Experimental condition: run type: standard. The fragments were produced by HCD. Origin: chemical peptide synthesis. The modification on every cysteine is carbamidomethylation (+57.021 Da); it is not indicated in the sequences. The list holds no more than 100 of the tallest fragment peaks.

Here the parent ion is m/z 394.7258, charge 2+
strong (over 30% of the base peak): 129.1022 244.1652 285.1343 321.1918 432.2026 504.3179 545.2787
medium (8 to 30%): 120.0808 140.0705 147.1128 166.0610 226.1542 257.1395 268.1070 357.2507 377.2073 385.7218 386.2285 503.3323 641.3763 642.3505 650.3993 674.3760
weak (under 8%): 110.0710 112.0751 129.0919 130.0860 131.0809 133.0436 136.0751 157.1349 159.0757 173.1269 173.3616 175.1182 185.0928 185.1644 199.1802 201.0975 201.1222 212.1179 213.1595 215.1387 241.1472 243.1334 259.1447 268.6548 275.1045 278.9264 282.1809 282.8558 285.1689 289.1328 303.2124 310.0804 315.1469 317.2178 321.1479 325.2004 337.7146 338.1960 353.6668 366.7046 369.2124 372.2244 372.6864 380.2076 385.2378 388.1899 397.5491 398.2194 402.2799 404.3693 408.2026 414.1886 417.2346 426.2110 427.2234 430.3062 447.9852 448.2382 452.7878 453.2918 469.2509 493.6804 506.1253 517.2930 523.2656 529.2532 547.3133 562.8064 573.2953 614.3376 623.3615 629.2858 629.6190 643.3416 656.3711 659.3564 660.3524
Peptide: FHFLPK (firm, 98%)
Modified residues: none; Elemental formula: C41H57N9O7; Error: -1.3 ppm; Precursor neutral mass: 787.437 Da
Peak labels:
ion	m/z
immonium H	110.0710
immonium F	120.0808
y(1)-H2O	129.1022
y(1)-NH3	130.0860
y(1)	147.1128
y(2)-H2O	226.1542
y(2)	244.1652
a(2)	257.1395
b(2)	285.1343
y(5)²⁺	321.1918
y(3)	357.2507
p-H2O²⁺	385.7218
HFL internal	398.2194
b(3)-H2O	414.1886
b(3)	432.2026
y(4)	504.3179
y(5)	641.3763